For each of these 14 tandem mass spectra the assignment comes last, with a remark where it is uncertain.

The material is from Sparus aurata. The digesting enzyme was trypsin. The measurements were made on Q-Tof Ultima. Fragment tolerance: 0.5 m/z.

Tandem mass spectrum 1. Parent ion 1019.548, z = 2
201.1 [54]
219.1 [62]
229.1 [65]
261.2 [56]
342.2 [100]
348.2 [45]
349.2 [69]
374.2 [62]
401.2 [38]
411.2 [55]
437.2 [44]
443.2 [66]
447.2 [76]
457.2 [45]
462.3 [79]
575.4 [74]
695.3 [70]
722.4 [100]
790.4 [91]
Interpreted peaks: 349.2: y3 +SDK, 462.3: y4 +L, 575.4: y5 +L, 722.4: y6 +F, 219.1: b2 +FA, 348.2: b3 +E, 447.2: b4 +V, 790.4: b7 +EDV, 201.1: b2-H2O
Top candidate: FAEVEDVVNSILFLLSDK (prob. 0.90)
Modified residues: none | Bond coverage: 8 of 17 | Protein: Dicarbonyl/L-xylulose reductase (DCXR, A0A671V8J5) | Precursor neutral mass: 2037.081 Da

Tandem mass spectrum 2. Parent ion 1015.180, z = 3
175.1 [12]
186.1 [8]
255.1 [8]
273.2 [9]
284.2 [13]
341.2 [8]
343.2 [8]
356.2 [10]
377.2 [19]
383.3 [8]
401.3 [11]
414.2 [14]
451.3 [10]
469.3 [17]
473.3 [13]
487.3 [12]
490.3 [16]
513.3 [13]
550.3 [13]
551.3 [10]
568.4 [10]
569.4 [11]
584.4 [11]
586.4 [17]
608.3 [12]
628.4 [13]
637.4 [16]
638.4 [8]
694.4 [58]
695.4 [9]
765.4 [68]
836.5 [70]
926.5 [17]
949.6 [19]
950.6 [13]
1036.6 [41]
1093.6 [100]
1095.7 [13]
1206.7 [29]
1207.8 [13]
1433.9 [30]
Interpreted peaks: 175.1: y1 +R, 377.2: y3 +SD, 490.3: y4 +L, 637.4: y5 +F, 694.4: y6 +G, 765.4: y7 +A, 383.3: y7++, 836.5: y8 +A, 949.6: y9 +L, 1036.6: y10 +S, 1093.6: y11 +G, 1206.7: y12 +L, 1433.9: y15 +GGL, 186.1: b2 +GQ, 273.2: b3 +S, 487.3: b5 +TL, 586.4: b6 +V, 473.3: y4-NH3, 255.1: b3-H2O, 356.2: b4-H2O, 469.3: b5-H2O, 568.4: b6-H2O, 569.4: b6-NH3, 1095.7: b23-H2O++, 638.4: y5 iso1, 695.4: y6 iso1, 950.6: y9 iso1, 1207.8: y12 iso1
Top candidate: GQSTLVGSSYMSALEVGGLLGSLAAGFLSDR (prob. 0.99)
Modified residues: none | Bond coverage: 16 of 30 | Protein: Solute carrier family 37 member 4a (SLC37A4, A0A671V2D0) | Precursor neutral mass: 3042.518 Da

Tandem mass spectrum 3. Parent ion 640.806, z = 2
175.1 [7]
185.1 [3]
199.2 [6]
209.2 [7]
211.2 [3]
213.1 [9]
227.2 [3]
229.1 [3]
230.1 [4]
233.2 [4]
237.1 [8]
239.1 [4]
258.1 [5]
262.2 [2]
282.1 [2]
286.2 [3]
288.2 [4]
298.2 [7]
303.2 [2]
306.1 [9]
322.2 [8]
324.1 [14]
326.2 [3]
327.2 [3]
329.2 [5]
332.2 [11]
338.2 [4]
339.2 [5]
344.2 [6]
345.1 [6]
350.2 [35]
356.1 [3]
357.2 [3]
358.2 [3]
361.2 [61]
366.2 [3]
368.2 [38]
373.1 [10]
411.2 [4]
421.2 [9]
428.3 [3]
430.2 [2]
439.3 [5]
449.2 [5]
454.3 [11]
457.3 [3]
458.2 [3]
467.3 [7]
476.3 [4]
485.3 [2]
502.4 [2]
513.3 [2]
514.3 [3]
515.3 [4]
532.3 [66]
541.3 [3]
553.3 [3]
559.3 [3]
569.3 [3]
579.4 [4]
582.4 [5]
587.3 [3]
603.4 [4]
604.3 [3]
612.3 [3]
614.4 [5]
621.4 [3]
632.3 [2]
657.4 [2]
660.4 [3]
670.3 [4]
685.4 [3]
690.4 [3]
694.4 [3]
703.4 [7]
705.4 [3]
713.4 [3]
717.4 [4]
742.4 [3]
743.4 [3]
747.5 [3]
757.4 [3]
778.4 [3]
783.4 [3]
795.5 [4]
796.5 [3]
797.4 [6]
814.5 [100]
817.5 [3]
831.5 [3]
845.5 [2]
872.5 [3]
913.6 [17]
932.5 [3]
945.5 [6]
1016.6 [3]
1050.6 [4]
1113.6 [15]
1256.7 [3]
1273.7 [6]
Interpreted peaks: 175.1: y1 +R, 361.2: y2 +W, 476.3: y3 +D, 604.3: y4 +Q, 717.4: y5 +L, 814.5: y6 +P, 913.6: y7 +V, 1050.6: y8 +H, 368.2: b3 +ETH, 467.3: b4 +V, 344.2: y2-NH3, 587.3: y4-NH3, 797.4: y6-NH3, 213.1: b2-H2O, 350.2: b3-H2O, 449.2: b4-H2O, 439.3: a4
Top candidate: ETHVPLQDWR (prob. 0.99)
Modified residues: none | Bond coverage: 8 of 9 | Protein: L-glutamate gamma-semialdehyde dehydrogenase (ALDH4A1, A0A671VPN3) | Precursor neutral mass: 1279.597 Da

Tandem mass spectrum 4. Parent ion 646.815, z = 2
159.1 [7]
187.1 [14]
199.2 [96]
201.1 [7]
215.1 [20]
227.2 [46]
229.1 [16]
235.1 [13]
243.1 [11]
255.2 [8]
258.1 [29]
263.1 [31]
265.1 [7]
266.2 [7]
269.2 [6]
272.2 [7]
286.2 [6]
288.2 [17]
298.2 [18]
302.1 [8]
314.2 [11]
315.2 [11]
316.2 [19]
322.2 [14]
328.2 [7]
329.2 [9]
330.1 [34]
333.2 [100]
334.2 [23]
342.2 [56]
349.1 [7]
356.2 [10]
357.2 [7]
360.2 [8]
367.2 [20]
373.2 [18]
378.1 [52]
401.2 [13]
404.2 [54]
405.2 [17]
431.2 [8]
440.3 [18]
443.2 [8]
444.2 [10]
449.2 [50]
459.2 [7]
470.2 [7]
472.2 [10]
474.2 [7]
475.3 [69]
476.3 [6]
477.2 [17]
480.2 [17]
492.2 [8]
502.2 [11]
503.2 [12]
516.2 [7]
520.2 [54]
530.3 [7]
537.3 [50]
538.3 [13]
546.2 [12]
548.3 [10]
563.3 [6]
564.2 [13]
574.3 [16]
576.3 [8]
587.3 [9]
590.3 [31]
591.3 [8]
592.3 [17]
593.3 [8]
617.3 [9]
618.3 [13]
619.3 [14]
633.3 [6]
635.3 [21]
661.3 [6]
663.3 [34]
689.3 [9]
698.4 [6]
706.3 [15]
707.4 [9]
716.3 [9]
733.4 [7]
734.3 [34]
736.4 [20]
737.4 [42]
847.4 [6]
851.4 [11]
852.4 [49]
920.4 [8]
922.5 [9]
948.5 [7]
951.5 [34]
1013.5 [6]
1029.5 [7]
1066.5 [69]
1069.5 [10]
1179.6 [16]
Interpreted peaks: 333.2: y2 +WK, 404.2: y3 +A, 475.3: y4 +A, 590.3: y5 +D, 737.4: y6 +F, 852.4: y7 +D, 951.5: y8 +V, 1066.5: y9 +D, 1179.6: y10 +L, 227.2: b2 +IL, 342.2: b3 +D, 315.2: y2-H2O, 316.2: y2-NH3, 360.2: y6-H2O++, 199.2: a2, 314.2: a3, 159.1: imm(W), 405.2: y3 iso1, 591.3: y5 iso1
Top candidate: ILDVDFDAAWK (prob. 0.99)
Modified residues: none | Bond coverage: 9 of 10 | Protein: Uricase (uox, A0A671YRD6) | Precursor neutral mass: 1291.615 Da

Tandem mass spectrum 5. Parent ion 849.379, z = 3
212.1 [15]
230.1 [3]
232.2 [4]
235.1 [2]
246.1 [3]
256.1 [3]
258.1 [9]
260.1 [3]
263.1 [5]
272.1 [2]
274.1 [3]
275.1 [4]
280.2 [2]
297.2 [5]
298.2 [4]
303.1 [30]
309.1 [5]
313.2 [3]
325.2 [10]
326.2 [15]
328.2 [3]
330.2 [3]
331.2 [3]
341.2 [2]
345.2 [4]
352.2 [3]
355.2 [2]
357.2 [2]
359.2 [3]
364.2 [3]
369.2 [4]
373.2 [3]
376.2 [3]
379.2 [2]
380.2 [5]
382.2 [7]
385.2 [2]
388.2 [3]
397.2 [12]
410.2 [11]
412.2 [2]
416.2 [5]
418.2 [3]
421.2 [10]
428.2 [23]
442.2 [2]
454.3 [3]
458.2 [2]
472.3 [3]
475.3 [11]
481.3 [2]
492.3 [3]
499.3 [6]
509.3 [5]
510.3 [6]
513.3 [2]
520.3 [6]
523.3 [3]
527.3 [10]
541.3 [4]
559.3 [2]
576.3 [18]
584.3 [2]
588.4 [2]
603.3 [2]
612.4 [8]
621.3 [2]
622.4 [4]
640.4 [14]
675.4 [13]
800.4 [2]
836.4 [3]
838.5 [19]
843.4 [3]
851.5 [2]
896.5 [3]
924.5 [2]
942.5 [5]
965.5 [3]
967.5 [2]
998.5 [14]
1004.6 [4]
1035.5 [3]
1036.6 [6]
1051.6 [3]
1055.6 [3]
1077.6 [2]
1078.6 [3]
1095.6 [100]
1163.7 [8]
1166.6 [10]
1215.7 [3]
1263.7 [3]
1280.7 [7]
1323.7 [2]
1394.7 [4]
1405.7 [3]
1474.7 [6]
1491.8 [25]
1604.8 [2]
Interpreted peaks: 232.2: y2 +GR, 418.2: y3 +W, 475.3: y4 +G, 576.3: y5 +T, 675.4: y6 +V, 838.5: y7 +Y, 998.5: y8 +C[Carbamidomethyl], 1095.6: y9 +P, 1166.6: y10 +A, 1280.7: y11 +N, 1394.7: y12 +N, 1491.8: y13 +P, 1604.8: y14 +L, 303.1: b3 +AAC[Carbamidomethyl], 416.2: b4 +L, 513.3: b5 +P, 584.3: b6 +A, 942.5: b10, 1055.6: b11 +L, 1036.6: b20++, 458.2: y4-NH3, 559.3: y5-NH3, 1077.6: y9-H2O, 1078.6: y9-NH3, 1474.7: y13-NH3, 924.5: b10-H2O, 275.1: a3
Top candidate: AAC[Carbamidomethyl]LPASGDVLPNNAPC[Carbamidomethyl]YVTGWGR (prob. 0.99)
Modified residues: carbamidomethylation on C3 and carbamidomethylation on C17 | Bond coverage: 17 of 23 | Precursor neutral mass: 2545.115 Da

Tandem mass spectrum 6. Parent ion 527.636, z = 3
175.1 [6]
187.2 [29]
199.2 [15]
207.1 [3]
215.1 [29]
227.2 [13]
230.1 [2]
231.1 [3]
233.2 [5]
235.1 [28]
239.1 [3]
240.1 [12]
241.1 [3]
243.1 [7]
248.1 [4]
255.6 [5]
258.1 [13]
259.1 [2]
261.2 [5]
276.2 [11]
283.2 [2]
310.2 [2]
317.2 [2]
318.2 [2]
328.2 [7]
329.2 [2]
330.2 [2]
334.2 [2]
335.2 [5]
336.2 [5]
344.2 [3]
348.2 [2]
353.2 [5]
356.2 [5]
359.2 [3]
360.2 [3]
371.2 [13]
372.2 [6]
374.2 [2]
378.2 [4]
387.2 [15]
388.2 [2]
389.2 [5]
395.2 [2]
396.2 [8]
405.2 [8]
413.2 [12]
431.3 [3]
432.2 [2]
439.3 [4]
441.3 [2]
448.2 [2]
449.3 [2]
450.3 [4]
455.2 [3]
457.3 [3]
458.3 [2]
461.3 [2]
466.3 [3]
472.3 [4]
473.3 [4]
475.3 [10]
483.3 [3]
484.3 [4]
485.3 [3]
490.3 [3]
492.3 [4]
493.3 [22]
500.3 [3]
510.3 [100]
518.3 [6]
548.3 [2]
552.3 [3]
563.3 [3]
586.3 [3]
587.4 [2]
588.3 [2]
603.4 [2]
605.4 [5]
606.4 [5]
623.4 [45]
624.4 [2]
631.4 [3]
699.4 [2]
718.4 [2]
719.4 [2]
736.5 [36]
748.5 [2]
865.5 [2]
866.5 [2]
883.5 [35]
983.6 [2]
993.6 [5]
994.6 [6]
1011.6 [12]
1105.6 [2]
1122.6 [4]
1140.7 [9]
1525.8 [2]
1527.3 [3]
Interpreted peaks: 175.1: y1 +R, 276.2: y2 +T, 413.2: y3 +H, 207.1: y3++, 510.3: y4 +P, 255.6: y4++, 623.4: y5 +L, 736.5: y6 +I, 883.5: y7 +F, 1011.6: y8 +Q, 1140.7: y9 +E, 215.1: b2 +TL, 328.2: b3 +L, 441.3: b4 +L, 258.1: y2-H2O, 395.2: y3-H2O, 396.2: y3-NH3, 492.3: y4-H2O, 493.3: y4-NH3, 605.4: y5-H2O, 718.4: y6-H2O, 866.5: y7-NH3, 993.6: y8-H2O, 994.6: y8-NH3, 1122.6: y9-H2O, 552.3: b5-H2O, 187.2: a2, 624.4: y5 iso1
Top candidate: TLLLEQFILPHTR (prob. 0.99)
Modified residues: none | Bond coverage: 11 of 12 | Protein: Peroxisomal sarcosine oxidase (PIPOX, A0A671X410) | Precursor neutral mass: 1579.886 Da

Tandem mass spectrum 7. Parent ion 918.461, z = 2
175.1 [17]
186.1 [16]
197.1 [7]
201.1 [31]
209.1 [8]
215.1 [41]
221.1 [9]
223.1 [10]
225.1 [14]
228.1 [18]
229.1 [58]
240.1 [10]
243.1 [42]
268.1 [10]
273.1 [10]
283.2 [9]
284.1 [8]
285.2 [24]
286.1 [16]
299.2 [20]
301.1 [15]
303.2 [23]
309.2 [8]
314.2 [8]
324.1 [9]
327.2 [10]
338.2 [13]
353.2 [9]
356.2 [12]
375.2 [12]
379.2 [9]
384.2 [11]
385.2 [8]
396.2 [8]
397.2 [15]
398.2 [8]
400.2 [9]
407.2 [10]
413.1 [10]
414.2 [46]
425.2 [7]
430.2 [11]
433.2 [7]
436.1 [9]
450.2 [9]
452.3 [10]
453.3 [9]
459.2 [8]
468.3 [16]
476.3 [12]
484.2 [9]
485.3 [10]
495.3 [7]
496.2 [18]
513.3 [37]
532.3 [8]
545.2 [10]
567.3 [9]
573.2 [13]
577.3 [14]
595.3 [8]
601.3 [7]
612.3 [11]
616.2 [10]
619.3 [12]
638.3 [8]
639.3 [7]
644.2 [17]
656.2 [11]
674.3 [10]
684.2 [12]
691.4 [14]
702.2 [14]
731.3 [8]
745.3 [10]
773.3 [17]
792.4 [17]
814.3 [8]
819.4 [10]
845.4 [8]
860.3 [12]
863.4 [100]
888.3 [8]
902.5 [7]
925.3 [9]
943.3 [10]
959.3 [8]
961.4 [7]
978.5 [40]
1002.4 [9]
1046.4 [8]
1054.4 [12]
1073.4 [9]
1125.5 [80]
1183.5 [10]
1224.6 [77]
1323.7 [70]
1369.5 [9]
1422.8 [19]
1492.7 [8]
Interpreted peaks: 175.1: y1 +R, 375.2: y3 +AE, 476.3: y4 +T, 577.3: y5 +T, 691.4: y6 +N, 792.4: y7 +T, 863.4: y8 +A, 978.5: y9 +D, 1125.5: y10 +F, 1224.6: y11 +V, 1323.7: y12 +V, 1422.8: y13 +V, 229.1: b2 +DL, 414.2: b4 +GQ, 513.3: b5 +V, 612.3: b6 +V, 459.2: y4-NH3, 674.3: y6-NH3, 845.4: y8-H2O, 961.4: y9-NH3, 268.1: b3-H2O, 396.2: b4-H2O, 397.2: b4-NH3, 495.3: b5-H2O, 496.2: b5-NH3, 595.3: b6-NH3, 201.1: a2, 485.3: a5
Top candidate: DLGQVVVFDATNTTAER (prob. 0.99)
Modified residues: none | Bond coverage: 13 of 16 | Precursor neutral mass: 1834.907 Da

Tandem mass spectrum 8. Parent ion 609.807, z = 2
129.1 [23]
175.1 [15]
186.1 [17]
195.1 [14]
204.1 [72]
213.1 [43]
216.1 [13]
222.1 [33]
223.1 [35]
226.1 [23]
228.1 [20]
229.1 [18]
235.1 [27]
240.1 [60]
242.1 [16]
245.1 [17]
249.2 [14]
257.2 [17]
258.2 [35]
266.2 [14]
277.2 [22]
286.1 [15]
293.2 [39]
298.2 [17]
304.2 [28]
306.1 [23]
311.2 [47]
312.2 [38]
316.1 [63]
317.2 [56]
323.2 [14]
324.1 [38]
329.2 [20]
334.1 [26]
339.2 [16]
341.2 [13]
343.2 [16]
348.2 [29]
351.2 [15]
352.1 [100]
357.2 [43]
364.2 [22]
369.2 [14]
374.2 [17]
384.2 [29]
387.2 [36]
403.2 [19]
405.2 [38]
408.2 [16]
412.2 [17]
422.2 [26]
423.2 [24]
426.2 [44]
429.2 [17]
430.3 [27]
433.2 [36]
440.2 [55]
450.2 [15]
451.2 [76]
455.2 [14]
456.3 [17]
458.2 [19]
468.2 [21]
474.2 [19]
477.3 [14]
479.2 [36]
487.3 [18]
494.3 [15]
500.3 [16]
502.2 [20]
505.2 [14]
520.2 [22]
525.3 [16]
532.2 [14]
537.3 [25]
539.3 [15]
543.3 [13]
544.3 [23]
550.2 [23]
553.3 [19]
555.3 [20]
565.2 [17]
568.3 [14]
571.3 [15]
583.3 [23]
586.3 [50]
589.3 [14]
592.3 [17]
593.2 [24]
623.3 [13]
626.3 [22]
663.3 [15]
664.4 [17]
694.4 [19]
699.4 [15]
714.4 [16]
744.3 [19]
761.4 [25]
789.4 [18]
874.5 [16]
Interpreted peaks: 204.1: y2 +GK, 317.2: y3 +I, 430.3: y4 +L, 664.4: y6 +AY, 240.1: b2 +[Gln->pyro-Glu]-QK, 311.2: b3 +A, 426.2: b4 +D, 555.3: b5 +E, 626.3: b6 +A, 789.4: b7 +Y, 129.1: y1-H2O, 186.1: y2-H2O, 222.1: b2-H2O, 223.1: b2-NH3, 293.2: b3-H2O, 408.2: b4-H2O, 537.3: b5-H2O
Top candidate: [Gln->pyro-Glu]-QKADEAYLIGK (prob. 0.99)
Modified residues: cyclisation to pyroglutamate on the N-terminus | Bond coverage: 8 of 10 | Protein: Pyruvate carboxylase (PC, A0A671YZ76) | Precursor neutral mass: 1217.599 Da

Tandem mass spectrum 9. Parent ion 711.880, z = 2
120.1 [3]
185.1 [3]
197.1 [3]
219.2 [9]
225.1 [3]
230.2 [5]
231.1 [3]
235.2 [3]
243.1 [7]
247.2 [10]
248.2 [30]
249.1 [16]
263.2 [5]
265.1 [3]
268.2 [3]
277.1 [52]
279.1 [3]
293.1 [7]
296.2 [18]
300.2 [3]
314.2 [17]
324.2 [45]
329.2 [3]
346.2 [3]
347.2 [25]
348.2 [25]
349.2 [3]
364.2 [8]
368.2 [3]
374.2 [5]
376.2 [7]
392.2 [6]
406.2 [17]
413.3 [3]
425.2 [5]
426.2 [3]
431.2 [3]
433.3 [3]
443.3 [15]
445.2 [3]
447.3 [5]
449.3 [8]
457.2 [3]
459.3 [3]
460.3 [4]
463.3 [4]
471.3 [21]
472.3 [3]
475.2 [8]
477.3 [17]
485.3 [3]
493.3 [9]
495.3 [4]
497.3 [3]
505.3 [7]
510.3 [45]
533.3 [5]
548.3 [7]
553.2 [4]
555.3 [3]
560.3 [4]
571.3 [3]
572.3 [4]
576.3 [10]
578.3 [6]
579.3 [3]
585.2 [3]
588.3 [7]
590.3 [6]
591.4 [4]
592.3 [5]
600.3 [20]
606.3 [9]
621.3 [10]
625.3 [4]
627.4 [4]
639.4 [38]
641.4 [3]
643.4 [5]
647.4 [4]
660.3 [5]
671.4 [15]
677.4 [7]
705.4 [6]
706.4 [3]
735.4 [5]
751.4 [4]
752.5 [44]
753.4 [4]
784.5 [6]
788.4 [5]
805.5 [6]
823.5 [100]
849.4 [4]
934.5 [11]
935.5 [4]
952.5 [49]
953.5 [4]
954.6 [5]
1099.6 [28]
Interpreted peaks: 248.2: y2 +TK, 347.2: y3 +V, 510.3: y4 +Y, 639.4: y5 +E, 752.5: y6 +L, 823.5: y7 +A, 952.5: y8 +E, 1099.6: y9 +F, 225.1: b2 +[Gln->pyro-Glu]-QL, 324.2: b3 +V, 471.3: b4 +F, 600.3: b5 +E, 671.4: b6 +A, 784.5: b7 +L, 230.2: y2-H2O, 329.2: y3-H2O, 493.3: y4-NH3, 621.3: y5-H2O, 735.4: y6-NH3, 805.5: y7-H2O, 934.5: y8-H2O, 197.1: a2, 296.2: a3, 443.3: a4, 572.3: a5, 643.4: a6, 120.1: imm(F), 472.3: b4 iso1, 753.4: y6 iso1, 953.5: y8 iso1
Top candidate: [Gln->pyro-Glu]-QLVFEALEYVTK (prob. 0.99)
Modified residues: cyclisation to pyroglutamate on the N-terminus | Bond coverage: 9 of 11 | Protein: Regulator of microtubule dynamics protein 1 (rmdn1, A0A671Z1W6) | Precursor neutral mass: 1421.745 Da

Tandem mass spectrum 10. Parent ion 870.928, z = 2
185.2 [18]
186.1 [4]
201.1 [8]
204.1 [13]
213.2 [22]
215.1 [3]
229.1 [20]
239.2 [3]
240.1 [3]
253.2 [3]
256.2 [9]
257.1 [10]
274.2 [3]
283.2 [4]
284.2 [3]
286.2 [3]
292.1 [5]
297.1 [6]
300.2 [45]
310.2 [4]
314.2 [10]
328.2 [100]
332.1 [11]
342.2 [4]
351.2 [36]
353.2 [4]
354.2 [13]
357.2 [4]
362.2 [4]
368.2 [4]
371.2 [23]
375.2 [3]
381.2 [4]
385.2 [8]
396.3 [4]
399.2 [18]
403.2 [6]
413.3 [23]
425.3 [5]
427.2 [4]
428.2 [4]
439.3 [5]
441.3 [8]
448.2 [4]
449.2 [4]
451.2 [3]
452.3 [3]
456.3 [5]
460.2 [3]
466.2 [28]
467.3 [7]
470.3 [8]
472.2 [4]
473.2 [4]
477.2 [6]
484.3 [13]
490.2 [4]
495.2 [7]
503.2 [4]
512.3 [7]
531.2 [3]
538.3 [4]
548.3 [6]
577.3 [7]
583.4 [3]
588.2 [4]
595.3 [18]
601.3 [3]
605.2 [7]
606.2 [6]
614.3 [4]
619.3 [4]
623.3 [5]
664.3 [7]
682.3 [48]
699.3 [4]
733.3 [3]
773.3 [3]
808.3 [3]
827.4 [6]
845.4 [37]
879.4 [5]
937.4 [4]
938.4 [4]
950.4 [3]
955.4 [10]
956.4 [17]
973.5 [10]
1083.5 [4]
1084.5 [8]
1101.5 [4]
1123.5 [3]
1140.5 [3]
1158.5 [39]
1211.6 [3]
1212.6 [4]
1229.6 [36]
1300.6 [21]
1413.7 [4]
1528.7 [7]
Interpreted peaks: 204.1: y2 +GK, 351.2: y3 +F, 466.2: y4 +D, 595.3: y5 +E, 682.3: y6 +S, 845.4: y7 +Y, 973.5: y8 +Q, 1101.5: y9 +Q, 1158.5: y10 +G, 1229.6: y11 +A, 1300.6: y12 +A, 1413.7: y13 +L, 1528.7: y14 +D, 213.2: b2 +LV, 328.2: b3 +D, 441.3: b4 +L, 512.3: b5 +A, 583.4: b6 +A, 448.2: y4-H2O, 449.2: y4-NH3, 577.3: y5-H2O, 664.3: y6-H2O, 827.4: y7-H2O, 955.4: y8-H2O, 956.4: y8-NH3, 1083.5: y9-H2O, 1084.5: y9-NH3, 1140.5: y10-H2O, 1211.6: y11-H2O, 1212.6: y11-NH3, 310.2: b3-H2O, 879.4: b9-NH3, 185.2: a2, 300.2: a3, 413.3: a4, 484.3: a5, 467.3: y4 iso1
Top candidate: LVDLAAGQQYSEDFGK (prob. 0.99)
Modified residues: none | Bond coverage: 13 of 15 | Protein: glutathione transferase (gstt1a, A0A671X715) | Precursor neutral mass: 1739.841 Da

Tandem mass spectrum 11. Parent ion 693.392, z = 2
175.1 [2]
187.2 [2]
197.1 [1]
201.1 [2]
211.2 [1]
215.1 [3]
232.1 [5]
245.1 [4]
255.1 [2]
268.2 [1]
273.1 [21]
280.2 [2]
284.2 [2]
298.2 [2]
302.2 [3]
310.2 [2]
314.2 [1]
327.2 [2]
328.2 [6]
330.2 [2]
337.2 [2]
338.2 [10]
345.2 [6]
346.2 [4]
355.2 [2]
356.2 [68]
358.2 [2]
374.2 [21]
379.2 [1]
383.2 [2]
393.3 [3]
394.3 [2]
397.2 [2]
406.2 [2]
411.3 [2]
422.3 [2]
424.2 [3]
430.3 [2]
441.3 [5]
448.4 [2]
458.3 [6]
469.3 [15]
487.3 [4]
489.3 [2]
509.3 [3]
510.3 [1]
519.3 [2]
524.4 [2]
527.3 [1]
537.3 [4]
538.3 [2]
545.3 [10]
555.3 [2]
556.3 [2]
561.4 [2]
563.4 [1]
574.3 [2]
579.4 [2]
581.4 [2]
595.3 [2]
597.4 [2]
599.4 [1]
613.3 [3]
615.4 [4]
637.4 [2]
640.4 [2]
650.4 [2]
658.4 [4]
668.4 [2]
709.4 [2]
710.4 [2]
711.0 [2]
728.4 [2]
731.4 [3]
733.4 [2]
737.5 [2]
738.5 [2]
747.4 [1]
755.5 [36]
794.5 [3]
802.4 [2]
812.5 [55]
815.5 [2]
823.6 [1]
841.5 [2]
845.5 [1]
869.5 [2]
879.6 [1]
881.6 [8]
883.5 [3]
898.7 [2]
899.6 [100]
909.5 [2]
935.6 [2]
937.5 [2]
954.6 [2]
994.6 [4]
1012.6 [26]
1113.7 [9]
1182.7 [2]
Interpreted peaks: 232.1: y2 +GR, 545.3: y5 +LLS, 338.2: y6++ +E, 899.6: y8 +PK, 1012.6: y9 +I, 374.2: b3 +IYP, 487.3: b4 +I, 954.6: b8, 215.1: y2-NH3, 302.2: y3-NH3, 881.6: y8-H2O, 994.6: y9-H2O, 356.2: b3-H2O, 469.3: b4-H2O
Top candidate: IYPIPKELLSGR (prob. 0.95)
Modified residues: none | Bond coverage: 6 of 11 | Protein: hexokinase (HKDC1, A0A671YNT2) | Precursor neutral mass: 1384.769 Da

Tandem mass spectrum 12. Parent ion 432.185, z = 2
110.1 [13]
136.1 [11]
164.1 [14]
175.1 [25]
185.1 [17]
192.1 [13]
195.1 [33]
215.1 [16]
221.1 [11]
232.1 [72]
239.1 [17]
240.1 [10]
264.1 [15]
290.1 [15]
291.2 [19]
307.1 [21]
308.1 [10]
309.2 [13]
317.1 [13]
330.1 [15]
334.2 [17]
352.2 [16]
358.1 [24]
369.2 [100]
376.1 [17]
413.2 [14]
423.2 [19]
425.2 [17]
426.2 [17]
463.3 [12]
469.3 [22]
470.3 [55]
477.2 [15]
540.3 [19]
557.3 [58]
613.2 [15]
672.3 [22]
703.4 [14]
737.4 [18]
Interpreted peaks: no ion series assigned
Top candidate: no confident match
Precursor neutral mass: 862.355 Da

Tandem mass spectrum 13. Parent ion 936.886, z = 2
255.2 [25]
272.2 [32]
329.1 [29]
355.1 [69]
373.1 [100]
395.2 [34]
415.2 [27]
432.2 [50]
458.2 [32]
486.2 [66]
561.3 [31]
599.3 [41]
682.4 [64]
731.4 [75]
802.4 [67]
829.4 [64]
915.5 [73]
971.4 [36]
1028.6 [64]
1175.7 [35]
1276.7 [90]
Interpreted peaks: no ion series assigned
Top candidate: no peptide assigned
Precursor neutral mass: 1871.757 Da

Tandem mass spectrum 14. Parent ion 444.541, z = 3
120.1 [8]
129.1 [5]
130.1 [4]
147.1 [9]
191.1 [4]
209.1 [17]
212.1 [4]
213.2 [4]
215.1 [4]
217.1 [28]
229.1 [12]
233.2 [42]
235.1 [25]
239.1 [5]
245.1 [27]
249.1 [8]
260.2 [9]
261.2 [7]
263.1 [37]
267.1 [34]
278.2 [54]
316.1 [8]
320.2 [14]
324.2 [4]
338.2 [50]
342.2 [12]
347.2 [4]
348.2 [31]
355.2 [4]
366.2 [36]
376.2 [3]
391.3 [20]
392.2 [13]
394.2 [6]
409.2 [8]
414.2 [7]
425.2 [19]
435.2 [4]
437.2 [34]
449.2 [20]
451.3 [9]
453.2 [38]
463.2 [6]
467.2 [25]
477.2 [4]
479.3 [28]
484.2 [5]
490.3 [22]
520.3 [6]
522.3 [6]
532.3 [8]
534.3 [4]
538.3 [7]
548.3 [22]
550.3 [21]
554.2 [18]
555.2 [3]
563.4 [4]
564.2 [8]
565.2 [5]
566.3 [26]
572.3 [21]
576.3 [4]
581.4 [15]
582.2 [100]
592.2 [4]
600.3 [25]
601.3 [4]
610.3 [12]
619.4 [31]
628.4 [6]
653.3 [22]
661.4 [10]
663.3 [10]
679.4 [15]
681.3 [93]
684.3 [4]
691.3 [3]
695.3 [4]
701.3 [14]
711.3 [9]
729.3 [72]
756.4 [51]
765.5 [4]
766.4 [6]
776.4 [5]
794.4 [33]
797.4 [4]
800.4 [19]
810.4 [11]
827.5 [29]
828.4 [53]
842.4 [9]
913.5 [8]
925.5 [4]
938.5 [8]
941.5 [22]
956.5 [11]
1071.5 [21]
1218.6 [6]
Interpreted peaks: no ion series assigned
Top candidate: no reliable match
Precursor neutral mass: 1330.601 Da